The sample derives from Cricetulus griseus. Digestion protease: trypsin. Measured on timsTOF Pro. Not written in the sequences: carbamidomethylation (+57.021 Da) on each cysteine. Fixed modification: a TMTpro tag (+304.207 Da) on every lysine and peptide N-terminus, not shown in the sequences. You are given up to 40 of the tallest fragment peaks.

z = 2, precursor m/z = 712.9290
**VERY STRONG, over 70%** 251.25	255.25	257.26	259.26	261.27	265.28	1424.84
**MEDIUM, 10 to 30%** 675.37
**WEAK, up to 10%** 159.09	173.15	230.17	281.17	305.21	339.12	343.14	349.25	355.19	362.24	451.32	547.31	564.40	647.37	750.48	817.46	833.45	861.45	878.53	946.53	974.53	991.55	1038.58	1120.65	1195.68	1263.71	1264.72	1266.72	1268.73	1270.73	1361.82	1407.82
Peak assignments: 451.32 (y1); 564.40 (y2); 750.48 (y3); 878.53 (y4); 362.24 (b1); 547.31 (b3); 675.37 (b4); 861.45 (b5); 974.53 (b6); 647.37 (a4); 833.45 (a5); 946.53 (a6); 1424.84 (prec); 305.21 (whole tag)
Match: GANQWIK 0.90
Modified residues: only the fixed ones | Formula: C53[13C]14H107N13[15N]4O16 | Mass error: +0.1 ppm | Share of listed intensity explained: 20% | Bond coverage: 5 of 6 | Neutral mass: 1423.843 Da | Residues whose order the peaks leave open: A2-N3